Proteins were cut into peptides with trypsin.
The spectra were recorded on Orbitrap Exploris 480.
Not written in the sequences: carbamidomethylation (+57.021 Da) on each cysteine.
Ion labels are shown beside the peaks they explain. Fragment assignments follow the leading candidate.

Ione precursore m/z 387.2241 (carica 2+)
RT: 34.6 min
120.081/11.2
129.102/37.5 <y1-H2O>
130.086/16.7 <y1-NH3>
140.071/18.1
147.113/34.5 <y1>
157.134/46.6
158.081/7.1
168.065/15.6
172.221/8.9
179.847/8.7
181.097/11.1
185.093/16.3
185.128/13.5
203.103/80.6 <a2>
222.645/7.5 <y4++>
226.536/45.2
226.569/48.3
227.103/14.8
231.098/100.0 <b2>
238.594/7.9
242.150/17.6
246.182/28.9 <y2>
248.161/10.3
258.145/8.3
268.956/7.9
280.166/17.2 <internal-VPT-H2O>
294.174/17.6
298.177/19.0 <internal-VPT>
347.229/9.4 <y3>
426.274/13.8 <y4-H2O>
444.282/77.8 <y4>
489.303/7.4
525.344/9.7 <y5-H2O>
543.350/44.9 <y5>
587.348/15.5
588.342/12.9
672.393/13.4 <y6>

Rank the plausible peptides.
TEVPTVK
ID confidence: secure
Not ruled out: none

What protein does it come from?
Peptide ABC transporter substrate-binding protein (JM64_05055, A0A172T323, Fervidobacterium pennivorans), residues 75 to 81 (other genes whose proteins hold it: 4).